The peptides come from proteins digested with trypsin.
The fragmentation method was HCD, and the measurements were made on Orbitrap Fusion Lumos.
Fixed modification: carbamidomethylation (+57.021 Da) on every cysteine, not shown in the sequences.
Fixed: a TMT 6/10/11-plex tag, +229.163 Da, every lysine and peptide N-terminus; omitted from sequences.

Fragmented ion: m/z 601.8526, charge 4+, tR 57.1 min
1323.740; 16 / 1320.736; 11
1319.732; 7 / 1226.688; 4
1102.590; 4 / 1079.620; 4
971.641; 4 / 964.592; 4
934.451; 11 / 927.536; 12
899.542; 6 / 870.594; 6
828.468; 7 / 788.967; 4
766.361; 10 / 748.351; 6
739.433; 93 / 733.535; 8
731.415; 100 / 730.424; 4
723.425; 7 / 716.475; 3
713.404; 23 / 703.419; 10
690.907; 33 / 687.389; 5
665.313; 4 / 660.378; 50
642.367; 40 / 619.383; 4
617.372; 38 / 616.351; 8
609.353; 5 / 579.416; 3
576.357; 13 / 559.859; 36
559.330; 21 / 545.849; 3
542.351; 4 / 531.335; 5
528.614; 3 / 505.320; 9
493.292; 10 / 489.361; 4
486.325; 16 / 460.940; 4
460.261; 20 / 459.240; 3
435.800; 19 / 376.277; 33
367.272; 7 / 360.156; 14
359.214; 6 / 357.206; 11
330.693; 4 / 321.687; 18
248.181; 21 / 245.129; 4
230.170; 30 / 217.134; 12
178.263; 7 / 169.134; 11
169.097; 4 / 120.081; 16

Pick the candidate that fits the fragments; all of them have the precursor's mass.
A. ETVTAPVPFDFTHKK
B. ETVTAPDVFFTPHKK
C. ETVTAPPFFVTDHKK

A

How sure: confident
Peaks accounted for:
Imm-F	120.08
int(AP)	169.10
int(PF-CO)	217.13
intact tag	230.17
int(PF)	245.13
b1	359.21
int(PFD)	360.16
y2 2+	367.27
y1	376.28
y3 2+	435.80
b2	460.26
y7 3+	460.94
y4 2+	486.33
y8 3+	493.29
a3	531.34
b3	559.33
y5 2+	559.86
y6 2+	617.37
b4-H2O	642.37
b4	660.38
y7 2+	690.91
a5	703.42
b5-H2O	713.40
y8-H2O 2+	730.42
b5	731.42
y2	733.54
y8 2+	739.43
y9 2+	788.97
b6	828.47
y3	870.59
a7	899.54
b7	927.54
y4	971.64